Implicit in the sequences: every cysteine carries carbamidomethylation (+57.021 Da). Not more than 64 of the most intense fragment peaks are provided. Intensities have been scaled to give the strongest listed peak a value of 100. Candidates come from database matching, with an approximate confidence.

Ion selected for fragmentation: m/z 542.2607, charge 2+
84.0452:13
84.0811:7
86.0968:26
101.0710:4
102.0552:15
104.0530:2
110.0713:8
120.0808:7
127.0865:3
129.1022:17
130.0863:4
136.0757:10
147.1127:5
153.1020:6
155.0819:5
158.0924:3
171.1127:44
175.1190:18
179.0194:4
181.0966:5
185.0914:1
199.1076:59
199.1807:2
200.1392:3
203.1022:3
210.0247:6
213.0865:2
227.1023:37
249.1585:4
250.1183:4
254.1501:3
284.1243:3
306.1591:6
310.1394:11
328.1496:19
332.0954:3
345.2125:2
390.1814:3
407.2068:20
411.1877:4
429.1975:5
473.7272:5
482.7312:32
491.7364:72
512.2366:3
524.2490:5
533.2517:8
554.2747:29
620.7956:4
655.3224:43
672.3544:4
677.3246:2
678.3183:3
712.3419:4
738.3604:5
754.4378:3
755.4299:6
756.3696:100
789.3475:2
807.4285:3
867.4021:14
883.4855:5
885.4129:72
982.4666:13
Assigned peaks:
m/z 175.1190: y(1) +R
m/z 306.1591: y(2) +M
m/z 407.2068: y(3) +T
m/z 554.2747: y(4) +F
m/z 655.3224: y(5) +T
m/z 756.3696: y(6) +T
m/z 885.4129: y(7) +E
m/z 982.4666: y(8) +P
m/z 491.7364: y(8)^2+
m/z 199.1076: b(2) +TP
m/z 328.1496: b(3) +E
m/z 429.1975: b(4) +T
m/z 158.0924: y(1)-NH3
m/z 390.1814: y(3)-NH3
m/z 738.3604: y(6)-H2O
m/z 867.4021: y(7)-H2O
m/z 482.7312: y(8)-H2O^2+
m/z 181.0966: b(2)-H2O
m/z 310.1394: b(3)-H2O
m/z 411.1877: b(4)-H2O
m/z 512.2366: b(5)-H2O
m/z 171.1127: a(2)
m/z 533.2517: p-H2O^2+
m/z 185.0914: TT-H2O internal
m/z 203.1022: TT internal
m/z 227.1023: PE internal
m/z 84.0452: immonium E-H2O
m/z 102.0552: immonium E
m/z 104.0530: immonium M
m/z 120.0808: immonium F
Match: TPETTFTMR (high, 99%)
Formula: C46H74N12O16S | Calculated monoisotopic mass: 1082.5066 Da | Precursor mass error: +0.2 ppm | Measured neutral mass: 1082.507 Da

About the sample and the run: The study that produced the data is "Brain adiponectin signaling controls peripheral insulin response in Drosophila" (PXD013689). The biological source of the sample is Drosophila melanogaster. Experimental condition: material: whole larvae lysate; extract: anti-Myc immunoprecipitation. Enzyme: trypsin. The measurements were made on Q Exactive.